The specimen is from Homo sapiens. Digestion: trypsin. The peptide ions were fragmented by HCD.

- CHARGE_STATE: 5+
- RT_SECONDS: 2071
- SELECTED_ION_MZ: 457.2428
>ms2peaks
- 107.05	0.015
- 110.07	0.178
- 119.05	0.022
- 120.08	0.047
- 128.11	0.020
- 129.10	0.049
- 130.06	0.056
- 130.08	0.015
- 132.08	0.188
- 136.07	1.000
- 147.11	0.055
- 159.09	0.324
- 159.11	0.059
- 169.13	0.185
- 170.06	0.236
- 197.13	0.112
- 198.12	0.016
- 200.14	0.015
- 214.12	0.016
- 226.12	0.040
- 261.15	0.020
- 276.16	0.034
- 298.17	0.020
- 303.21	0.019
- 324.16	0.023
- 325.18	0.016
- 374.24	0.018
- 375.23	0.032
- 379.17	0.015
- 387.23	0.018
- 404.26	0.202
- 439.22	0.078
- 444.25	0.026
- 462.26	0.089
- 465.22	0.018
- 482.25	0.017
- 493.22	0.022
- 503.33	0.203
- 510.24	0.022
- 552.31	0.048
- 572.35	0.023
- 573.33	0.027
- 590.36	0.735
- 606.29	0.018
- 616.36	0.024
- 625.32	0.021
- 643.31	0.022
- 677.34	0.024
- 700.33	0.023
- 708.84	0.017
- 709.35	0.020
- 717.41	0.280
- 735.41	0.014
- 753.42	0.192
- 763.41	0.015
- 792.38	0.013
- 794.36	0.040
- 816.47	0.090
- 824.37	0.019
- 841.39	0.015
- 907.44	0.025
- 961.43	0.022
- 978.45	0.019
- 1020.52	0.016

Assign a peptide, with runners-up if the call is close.
WSVHIAM[+15.9949]HPQVNIYSVTRK, very strong

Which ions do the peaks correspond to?
immonium Y: 136.07
y5: 590.36
immonium W: 159.09
y4: 503.33
y3: 404.26
y6: 753.42
immonium H: 110.07
internal PQVN: 439.22
y1: 147.11
y1-H2O: 129.10
internal PQVNI: 552.31
internal PQ: 226.12
y5-NH3: 573.33
internal SVTR: 444.25
y5-H2O: 572.35
b12-NH3(2+): 700.33
internal SVH: 324.16
b11-NH3(2+): 643.31
b4: 510.24
y2: 303.21
b8: 978.45
y3-NH3: 387.23
b12(2+): 708.84
a4: 482.25
internal PQV: 325.18
internal VN: 214.12
internal PQ-CO: 198.12
y1-NH3: 130.08
b7: 841.39
y6-H2O: 735.41

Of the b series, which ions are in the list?
b4, b7, b8 and b12.

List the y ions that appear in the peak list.
y1, y2, y3, y4, y5 and y6.

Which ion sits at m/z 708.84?
m/z 708.84 corresponds to b12(2+), i.e. the first 12 residues (WSVHIAMHPQVN), charge 2+.